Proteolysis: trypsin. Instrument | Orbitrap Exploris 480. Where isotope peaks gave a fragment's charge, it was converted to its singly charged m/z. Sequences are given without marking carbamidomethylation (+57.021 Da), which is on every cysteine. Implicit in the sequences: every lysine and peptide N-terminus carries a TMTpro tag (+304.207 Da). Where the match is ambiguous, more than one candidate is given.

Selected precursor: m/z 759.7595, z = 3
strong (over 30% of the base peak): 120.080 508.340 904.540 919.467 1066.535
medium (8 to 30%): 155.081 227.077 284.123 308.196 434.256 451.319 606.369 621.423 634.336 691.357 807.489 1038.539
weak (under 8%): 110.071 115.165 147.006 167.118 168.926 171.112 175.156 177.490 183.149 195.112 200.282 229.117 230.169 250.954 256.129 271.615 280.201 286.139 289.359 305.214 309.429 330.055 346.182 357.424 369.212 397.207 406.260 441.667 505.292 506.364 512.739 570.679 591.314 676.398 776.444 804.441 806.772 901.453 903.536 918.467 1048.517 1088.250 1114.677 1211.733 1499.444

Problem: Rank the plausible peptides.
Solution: EAEGLDFPPLPGELGK
Confidence in the match: 0.99

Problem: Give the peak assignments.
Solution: 919.47 b6, 904.54 y6, 120.08 Imm-F, 1066.54 b7, 508.34 y2, 691.36 b4, 284.12 internal PGE, 621.42 y3, 606.37 y9++, 634.34 b3, 1038.54 a7, 308.20 internal PPL, 807.49 y5, 155.08 internal PG, 451.32 y1, 434.26 b1, 505.29 b2, 804.44 b5, 305.21 cleaved tag, 901.45 b6-H2O, 195.11 internal PP, 397.21 internal LPGE, 286.14 internal GLD, 591.31 internal PPLPGE, 1114.68 y8, 1048.52 b7-H2O, 167.12 internal PP-CO, 776.44 a5, 171.11 internal GL, 1211.73 y9, 406.26 a1, 229.12 internal LD

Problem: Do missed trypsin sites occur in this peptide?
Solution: It has none.

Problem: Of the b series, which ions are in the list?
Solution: b1, b2, b3, b4, b5, b6 and b7.

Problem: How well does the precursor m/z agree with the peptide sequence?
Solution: The theoretical value, m/z 759.7589, yields a relative error of +0.8 ppm.

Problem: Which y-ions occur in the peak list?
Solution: y1, y2, y3, y5, y6, y8 and y9.